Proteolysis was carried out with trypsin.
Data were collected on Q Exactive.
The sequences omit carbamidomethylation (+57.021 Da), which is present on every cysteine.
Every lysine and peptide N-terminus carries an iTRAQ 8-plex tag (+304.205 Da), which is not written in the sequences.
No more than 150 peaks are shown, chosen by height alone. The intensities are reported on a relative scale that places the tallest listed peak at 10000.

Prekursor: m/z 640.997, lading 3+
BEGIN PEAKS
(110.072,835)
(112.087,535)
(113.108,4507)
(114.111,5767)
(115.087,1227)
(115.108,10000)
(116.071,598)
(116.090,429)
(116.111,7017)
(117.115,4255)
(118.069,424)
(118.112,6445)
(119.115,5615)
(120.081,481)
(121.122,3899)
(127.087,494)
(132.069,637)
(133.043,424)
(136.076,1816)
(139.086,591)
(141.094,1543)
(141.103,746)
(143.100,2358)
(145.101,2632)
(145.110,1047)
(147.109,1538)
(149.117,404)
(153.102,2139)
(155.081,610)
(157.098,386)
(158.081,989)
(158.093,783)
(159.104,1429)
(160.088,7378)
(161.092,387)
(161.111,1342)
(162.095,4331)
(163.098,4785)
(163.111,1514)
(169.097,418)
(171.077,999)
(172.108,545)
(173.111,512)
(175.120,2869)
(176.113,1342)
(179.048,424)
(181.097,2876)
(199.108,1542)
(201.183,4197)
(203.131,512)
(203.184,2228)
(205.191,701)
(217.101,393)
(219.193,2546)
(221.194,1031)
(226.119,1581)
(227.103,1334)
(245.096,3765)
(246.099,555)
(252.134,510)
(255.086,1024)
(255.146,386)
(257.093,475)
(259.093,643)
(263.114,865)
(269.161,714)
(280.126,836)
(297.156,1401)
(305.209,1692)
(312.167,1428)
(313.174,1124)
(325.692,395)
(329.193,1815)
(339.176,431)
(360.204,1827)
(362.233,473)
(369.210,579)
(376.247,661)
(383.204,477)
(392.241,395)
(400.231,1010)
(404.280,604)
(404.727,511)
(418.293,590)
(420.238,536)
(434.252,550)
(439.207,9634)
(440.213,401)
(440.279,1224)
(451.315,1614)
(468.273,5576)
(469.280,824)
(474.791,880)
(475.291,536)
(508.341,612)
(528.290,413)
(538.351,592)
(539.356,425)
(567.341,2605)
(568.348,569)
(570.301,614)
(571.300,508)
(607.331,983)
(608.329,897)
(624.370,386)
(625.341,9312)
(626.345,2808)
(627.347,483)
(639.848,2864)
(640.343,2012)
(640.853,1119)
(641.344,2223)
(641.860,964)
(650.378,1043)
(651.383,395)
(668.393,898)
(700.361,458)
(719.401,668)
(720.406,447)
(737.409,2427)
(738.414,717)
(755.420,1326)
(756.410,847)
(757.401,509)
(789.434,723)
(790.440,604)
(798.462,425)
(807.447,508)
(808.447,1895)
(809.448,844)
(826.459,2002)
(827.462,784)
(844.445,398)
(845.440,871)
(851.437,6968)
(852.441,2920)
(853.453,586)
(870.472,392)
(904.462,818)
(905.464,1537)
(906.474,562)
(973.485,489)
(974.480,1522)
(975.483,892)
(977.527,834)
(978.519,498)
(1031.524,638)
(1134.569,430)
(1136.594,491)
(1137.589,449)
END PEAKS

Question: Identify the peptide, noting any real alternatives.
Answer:
  YVTSAPM[Oxidation]PEPQAPGR | 99%

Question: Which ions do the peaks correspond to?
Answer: 112.087 [Imm-R-NH3] | 113.108 [reporter ion] | 114.111 [reporter ion] | 115.108 [reporter ion] | 116.111 [reporter ion] | 117.115 [reporter ion] | 118.112 [reporter ion] | 119.115 [reporter ion] | 121.122 [reporter ion] | 136.076 [Imm-Y] | 158.093 [y(1)-NH3] | 175.120 [y(1)] | 226.119 [int(APG)] | 297.156 [int(PQA)] | 312.167 [y(3)-NH3] | 313.174 [y(6) 2+] | 329.193 [y(3)] | 383.204 [y(4)-NH3] | 400.231 [y(4)] | 440.279 [a(1)] | 468.273 [b(1)] | 469.280 [b(1) isotope] | 528.290 [y(5)] | 567.341 [b(2)] | 568.348 [b(2) isotope] | 625.341 [y(6)] | 626.345 [y(6) isotope] | 627.347 [y(6) 2nd isotope] | 650.378 [b(3)-H2O] | 651.383 [b(3)-H2O isotope] | 668.393 [b(3)] | 737.409 [b(4)-H2O] | 738.414 [b(4)-H2O isotope] | 755.420 [b(4)] | 798.462 [a(5)] | 808.447 [b(5)-H2O] | 809.448 [b(5)-H2O isotope] | 826.459 [b(5)] | 827.462 [b(5) isotope] | 851.437 [y(8)] | 852.441 [y(8) isotope] | 1031.524 [y(10)-CH4SO]